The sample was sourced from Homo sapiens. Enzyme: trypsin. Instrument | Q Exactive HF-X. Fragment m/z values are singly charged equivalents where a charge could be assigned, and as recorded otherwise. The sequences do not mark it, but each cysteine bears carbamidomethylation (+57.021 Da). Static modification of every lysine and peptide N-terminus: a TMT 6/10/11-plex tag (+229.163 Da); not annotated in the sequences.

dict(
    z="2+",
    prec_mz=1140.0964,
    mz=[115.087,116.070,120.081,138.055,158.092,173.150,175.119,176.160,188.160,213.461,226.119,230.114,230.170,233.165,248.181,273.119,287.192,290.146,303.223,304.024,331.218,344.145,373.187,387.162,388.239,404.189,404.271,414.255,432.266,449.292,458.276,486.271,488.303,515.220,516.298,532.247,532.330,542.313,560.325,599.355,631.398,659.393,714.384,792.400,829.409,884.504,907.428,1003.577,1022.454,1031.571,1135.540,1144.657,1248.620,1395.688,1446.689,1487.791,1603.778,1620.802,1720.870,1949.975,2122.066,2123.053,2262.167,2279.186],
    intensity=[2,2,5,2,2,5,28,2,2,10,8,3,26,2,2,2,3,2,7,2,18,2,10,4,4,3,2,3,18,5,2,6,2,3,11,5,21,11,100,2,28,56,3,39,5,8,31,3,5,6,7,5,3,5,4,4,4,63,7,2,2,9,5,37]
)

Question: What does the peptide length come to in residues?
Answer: 17 residues.

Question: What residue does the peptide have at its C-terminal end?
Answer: The residue is arginine (R).

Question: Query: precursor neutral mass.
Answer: With 1.00728 as the proton mass, (m/z − 1.00728) × 2 = 2278.178 Da.

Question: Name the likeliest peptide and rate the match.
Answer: {"TTQVPQFILDDFIQNDR": 0.99}

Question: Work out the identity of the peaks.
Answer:
120.081 immonium F
158.092 y1-NH3
175.119 y1
226.119 int(PQ)
230.114 int(TQ)
230.170 cleaved tag
273.119 y2-NH3
290.146 y2
303.223 a1
331.218 b1
344.145 int(LDD)
373.187 int(PQF)
387.162 y3-NH3
404.189 y3
404.271 a2
414.255 b2-H2O
432.266 b2
486.271 int(PQFI)
515.220 y4-NH3
532.247 y4
532.330 a3
542.313 b3-H2O
560.325 b3
599.355 int(PQFIL)
631.398 a4
659.393 b4
714.384 int(PQFILD)
792.400 y6
884.504 b6
907.428 y7
1003.577 a7
1022.454 y8
1031.571 b7
1135.540 y9
1144.657 b8
1248.620 y10
1395.688 y11
1487.791 b11
1603.778 y13-NH3
1620.802 y13
2279.186 p

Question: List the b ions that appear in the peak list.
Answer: b1, b2, b3, b4, b6, b7, b8 and b11.